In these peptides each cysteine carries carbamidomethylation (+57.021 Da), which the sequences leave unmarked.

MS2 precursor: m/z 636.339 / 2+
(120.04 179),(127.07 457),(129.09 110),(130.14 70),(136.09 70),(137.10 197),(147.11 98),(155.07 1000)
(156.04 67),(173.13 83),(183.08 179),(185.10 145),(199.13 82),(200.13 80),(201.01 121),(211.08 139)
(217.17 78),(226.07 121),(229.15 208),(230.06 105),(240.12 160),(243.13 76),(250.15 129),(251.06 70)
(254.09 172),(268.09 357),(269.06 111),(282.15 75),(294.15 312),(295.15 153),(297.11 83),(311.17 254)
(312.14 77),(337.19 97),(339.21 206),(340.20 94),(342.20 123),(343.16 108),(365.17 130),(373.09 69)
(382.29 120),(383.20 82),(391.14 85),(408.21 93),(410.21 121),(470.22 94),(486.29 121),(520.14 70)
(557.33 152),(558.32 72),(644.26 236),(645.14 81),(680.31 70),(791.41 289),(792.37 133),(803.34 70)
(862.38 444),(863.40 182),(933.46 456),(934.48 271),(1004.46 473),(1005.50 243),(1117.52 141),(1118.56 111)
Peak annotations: 254.09 (y2) | 383.20 (y3) | 470.22 (y4) | 557.33 (y5) | 644.26 (y6) | 791.41 (y7) | 862.38 (y8) | 933.46 (y9) | 1004.46 (y10) | 268.09 (b3) | 339.21 (b4) | 410.21 (b5) | 365.17 (y3-H2O) | 250.15 (b3-H2O) | 127.07 (a2) | 240.12 (a3) | 311.17 (a4) | 382.29 (a5) | 137.10 (y1-H2O or b2-H2O) | 155.07 (y1 or b2) | 1117.52 (y11 or b12) | 120.04 (immonium F) | 558.32 (y5 iso1) | 645.14 (y6 iso1) | 792.37 (y7 iso1) | 863.40 (y8 iso1) | 934.48 (y9 iso1) | 1005.50 (y10 iso1)
Proposed sequence: GPLAAAFSSSEVK[Label:13C(6)15N(2)], secure, 99%
Mods: a heavy SILAC label on K13; Chemical formula: C50[13C]6H90N12[15N]2O19; Theoretical neutral mass: 1270.6649 Da; Explained intensity: 64%; Neutral mass: 1270.663 Da

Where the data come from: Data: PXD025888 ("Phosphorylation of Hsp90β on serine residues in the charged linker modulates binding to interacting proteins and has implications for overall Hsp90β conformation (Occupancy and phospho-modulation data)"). Sampled organism(s): Homo sapiens. The experiment used Orbitrap Fusion as its mass spectrometer. MS2 resolution: low (0.5 m/z tolerance).